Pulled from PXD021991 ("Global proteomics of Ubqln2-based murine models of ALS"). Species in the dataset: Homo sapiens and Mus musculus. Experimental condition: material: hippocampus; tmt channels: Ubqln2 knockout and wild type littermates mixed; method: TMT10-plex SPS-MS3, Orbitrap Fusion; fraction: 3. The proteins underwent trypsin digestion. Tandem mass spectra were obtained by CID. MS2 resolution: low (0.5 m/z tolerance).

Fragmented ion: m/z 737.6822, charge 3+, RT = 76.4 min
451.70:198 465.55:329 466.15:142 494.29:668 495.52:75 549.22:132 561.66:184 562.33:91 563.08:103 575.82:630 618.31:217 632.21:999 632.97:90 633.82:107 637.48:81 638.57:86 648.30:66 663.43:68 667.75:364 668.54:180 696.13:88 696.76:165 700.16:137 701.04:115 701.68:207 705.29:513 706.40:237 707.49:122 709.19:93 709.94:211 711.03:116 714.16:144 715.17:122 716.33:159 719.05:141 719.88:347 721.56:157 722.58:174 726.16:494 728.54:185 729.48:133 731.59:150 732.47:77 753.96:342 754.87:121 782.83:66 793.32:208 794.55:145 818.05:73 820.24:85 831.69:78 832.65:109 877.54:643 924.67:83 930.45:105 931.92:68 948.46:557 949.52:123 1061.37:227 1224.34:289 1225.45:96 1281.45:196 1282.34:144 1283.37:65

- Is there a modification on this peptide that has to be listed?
  Yes. To be listed: a TMT 6/10/11-plex tag on the N-terminus, carbamidomethylation on C2, carbamidomethylation on C4 and carbamidomethylation on C16.

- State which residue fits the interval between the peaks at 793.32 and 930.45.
  A difference of 137.13 is observed; it matches histidine (H), residue mass 137.06.

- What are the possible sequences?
  [+229.1629]-TC[+57.0215]AC[+57.0215]AHGYLAGDGVTC[+57.0215]LR [0.99]

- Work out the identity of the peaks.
  494.29 is b7^2; 549.22 is y4; 562.33 is b3; 575.82 is b8^2; 632.21 is b9^2; 648.30 is y5; 667.75 is b10^2; 696.76 is b11^2; 705.29 is y6; 706.40 is y6 isotope; 709.94 is y13^2; 753.96 is b12^2; 782.83 is b13^2; 793.32 is b5; 820.24 is y7; 831.69 is b14^2; 877.54 is y8; 930.45 is b6; 931.92 is y17-18^2; 948.46 is y9; 949.52 is y9 isotope; 1061.37 is y10; 1281.45 is y12; 1282.34 is y12 isotope